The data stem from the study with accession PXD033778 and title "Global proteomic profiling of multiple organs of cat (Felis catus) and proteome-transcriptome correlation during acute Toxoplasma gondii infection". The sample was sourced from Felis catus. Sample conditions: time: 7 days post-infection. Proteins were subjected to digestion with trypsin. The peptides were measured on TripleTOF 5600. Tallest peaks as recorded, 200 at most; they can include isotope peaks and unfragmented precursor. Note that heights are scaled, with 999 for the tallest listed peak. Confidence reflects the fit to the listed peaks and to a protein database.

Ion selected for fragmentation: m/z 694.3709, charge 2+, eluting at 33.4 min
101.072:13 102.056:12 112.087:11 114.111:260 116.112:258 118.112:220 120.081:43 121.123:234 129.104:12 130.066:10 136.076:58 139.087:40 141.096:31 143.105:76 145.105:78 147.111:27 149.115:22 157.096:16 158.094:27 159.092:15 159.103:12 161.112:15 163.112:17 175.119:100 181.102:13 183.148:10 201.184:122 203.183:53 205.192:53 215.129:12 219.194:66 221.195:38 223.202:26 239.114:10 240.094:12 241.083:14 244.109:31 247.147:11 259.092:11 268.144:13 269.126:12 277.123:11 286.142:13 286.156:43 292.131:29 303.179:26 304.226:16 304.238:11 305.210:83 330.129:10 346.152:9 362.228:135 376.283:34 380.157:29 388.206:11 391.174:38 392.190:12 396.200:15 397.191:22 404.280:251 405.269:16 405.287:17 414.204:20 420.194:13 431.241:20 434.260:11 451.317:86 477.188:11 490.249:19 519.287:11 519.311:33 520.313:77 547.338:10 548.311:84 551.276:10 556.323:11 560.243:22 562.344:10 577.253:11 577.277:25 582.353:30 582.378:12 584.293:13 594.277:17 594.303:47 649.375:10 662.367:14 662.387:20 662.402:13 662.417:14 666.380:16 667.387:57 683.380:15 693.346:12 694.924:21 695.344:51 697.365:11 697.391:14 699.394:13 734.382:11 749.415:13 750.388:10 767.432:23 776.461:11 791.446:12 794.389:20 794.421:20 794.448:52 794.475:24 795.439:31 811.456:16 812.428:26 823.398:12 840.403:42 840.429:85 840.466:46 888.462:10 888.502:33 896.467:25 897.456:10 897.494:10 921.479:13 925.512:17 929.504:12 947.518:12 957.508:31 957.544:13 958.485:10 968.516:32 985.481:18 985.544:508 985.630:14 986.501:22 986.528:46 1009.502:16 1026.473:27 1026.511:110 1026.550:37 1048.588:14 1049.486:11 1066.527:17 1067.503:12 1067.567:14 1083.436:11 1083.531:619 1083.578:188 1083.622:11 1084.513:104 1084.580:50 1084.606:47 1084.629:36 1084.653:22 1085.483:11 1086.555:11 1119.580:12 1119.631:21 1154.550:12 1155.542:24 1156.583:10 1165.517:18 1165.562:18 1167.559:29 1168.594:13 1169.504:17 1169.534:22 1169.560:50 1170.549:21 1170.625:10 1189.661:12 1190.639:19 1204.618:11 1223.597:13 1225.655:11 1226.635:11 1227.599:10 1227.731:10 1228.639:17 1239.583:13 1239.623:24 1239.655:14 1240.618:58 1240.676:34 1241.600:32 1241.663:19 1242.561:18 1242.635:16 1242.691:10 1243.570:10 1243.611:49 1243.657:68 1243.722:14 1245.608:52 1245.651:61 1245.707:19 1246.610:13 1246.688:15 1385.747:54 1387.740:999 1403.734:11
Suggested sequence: (+304.21)-GWFVYQQR - confident
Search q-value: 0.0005
Source protein: Insulin degrading enzyme (IDE, A0ABI7XGX2)
Protein positions: 975-982
Neutral mass: 1386.727 Da
Residues whose order the peaks leave open: F3-V4
Matched peaks:
- 101.072: imm(Q)
- 112.087: imm(R-NH3)
- 114.111: reporter
- 116.112: reporter
- 118.112: reporter
- 136.076: imm(Y)
- 158.094: y1-NH3
- 159.092: imm(W)
- 175.119: y1
- 286.156: y2-NH3
- 303.179: y2
- 305.210: tag ion
- 362.228: b1
- 414.204: y3-NH3
- 431.241: y3
- 520.313: a2
- 548.311: b2
- 577.277: y4-NH3
- 594.303: y4
- 667.387: a3
- 794.448: b4
- 823.398: y6-NH3
- 840.429: y6
- 957.508: b5
- 1009.502: y7-NH3
- 1026.511: y7
- 1067.567: b6-H2O
- 1387.740: parent